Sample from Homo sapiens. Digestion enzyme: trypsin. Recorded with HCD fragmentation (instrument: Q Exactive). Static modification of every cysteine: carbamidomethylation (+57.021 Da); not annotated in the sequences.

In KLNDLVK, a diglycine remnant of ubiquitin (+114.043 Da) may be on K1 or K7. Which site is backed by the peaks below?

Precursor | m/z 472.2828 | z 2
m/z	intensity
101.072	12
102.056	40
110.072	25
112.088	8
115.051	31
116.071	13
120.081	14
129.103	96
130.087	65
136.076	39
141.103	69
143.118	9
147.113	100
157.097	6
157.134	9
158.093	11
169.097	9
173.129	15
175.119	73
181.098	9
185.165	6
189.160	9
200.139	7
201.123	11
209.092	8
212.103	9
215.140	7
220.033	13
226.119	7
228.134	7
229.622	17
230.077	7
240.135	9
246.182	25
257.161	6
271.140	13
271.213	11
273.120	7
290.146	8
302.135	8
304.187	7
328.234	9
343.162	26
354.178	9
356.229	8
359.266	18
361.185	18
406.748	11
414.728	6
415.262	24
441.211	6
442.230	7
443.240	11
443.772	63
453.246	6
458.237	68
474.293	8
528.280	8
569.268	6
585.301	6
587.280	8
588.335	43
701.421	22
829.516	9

y1 at 147.113, y2 at 246.182 and y6 at 701.421 can be matched with the modification on K1, but not with it on K7. Result: site K1, K[GG]LNDLVK.

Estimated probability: 99%
Fragment matches: 129.103 y1-H2O | 130.087 y1-NH3 | 147.113 y1 | 246.182 y2 | 328.234 a2 | 343.162 internal LND | 356.229 b2 | 359.266 y3 | 442.230 internal NDLV | 453.246 b3-NH3 | 474.293 y4 | 585.301 b4 | 588.335 y5 | 701.421 y6